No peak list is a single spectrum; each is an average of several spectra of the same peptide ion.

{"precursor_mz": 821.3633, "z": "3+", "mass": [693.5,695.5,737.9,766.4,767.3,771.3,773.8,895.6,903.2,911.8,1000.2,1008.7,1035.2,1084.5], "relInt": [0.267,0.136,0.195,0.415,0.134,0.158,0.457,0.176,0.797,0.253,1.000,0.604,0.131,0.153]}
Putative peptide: [+42.0106]-AS[+79.9663]TEEVSQERSENSIQVSMTK
Probability: 15%
Next best: [+42.0106]-AST[+79.9663]EEVSQERSENSIQVSMTK - 10%; [+42.0106]-ASTEEVSQERS[+79.9663]ENSIQVSMTK - 10%; [+42.0106]-ASTEEVS[+79.9663]QERSENSIQVSMTK - 10%
The doubt is over which residue is modified.
Ions assigned (first sequence): y6 at 693.5, y16 2+ at 911.8

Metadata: The biological source of the sample is Plasmodium falciparum. The technique used to fragment the peptides was CID. MS2 resolution: low (0.5 m/z tolerance).